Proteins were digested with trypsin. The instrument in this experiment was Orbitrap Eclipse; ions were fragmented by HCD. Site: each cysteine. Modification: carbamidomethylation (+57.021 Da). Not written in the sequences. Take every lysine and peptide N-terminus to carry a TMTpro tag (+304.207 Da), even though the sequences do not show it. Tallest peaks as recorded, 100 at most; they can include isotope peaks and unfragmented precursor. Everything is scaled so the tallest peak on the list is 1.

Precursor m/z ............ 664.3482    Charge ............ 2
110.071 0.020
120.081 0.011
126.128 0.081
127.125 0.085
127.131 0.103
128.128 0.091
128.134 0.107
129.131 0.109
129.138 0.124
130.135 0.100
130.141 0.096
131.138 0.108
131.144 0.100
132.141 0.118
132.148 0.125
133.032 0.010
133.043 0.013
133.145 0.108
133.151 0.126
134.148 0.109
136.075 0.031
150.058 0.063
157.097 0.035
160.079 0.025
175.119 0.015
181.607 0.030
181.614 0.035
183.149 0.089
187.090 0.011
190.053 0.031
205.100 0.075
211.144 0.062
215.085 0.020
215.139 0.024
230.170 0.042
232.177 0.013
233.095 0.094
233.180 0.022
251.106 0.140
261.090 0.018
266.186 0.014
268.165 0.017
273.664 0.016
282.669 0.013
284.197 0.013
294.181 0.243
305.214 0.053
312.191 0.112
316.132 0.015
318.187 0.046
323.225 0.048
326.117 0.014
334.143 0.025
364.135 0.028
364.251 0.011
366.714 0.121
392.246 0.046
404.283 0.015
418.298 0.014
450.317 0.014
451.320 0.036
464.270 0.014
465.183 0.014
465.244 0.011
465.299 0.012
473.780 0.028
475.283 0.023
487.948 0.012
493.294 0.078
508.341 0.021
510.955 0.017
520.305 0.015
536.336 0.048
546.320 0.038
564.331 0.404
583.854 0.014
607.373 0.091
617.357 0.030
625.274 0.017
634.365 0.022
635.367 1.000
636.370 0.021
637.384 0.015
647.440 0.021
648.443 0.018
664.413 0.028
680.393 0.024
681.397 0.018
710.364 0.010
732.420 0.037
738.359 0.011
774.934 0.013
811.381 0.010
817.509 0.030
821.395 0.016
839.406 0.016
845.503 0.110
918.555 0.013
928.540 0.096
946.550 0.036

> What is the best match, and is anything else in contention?
1. STAAPLTMTM | almost certain, 99%

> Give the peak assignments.
m/z 126.128: reporter ion
m/z 127.125: reporter ion
m/z 127.131: reporter ion
m/z 128.128: reporter ion
m/z 128.134: reporter ion
m/z 129.131: reporter ion
m/z 129.138: reporter ion
m/z 130.135: reporter ion
m/z 130.141: reporter ion
m/z 131.138: reporter ion
m/z 131.144: reporter ion
m/z 132.141: reporter ion
m/z 132.148: reporter ion
m/z 133.145: reporter ion
m/z 133.151: reporter ion
m/z 134.148: reporter ion
m/z 150.058: y1
m/z 183.149: int. PL-28
m/z 211.144: int. PL
m/z 215.139: int. LT
m/z 233.095: y2-18
m/z 251.106: y2
m/z 294.181: int. PLT-18
m/z 305.214: intact tag
m/z 312.191: int. PLT
m/z 316.132: int. TMT-18
m/z 334.143: int. TMT
m/z 364.135: y3-18
m/z 364.251: a1
m/z 392.246: b1
m/z 465.183: y4-18
m/z 465.299: a2
m/z 475.283: b2-18
m/z 493.294: b2
m/z 536.336: a3
m/z 546.320: b3-18
m/z 564.331: b3
m/z 607.373: a4
m/z 617.357: b4-18
m/z 635.367: b4
m/z 636.370: b4 isotope
m/z 732.420: b5
m/z 817.509: a6
m/z 845.503: b6
m/z 918.555: a7
m/z 928.540: b7-18
m/z 946.550: b7

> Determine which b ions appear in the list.
b1, b2, b3, b4, b5, b6 and b7.

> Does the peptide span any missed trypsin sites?
Missed cleavages: none.

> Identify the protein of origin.
GDP-fucose protein O-fucosyltransferase 1 (POFUT1, Q9H488), residues 273 to 282.

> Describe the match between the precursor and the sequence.
The calculated value is m/z 664.3497, and the resulting error is -2.2 ppm.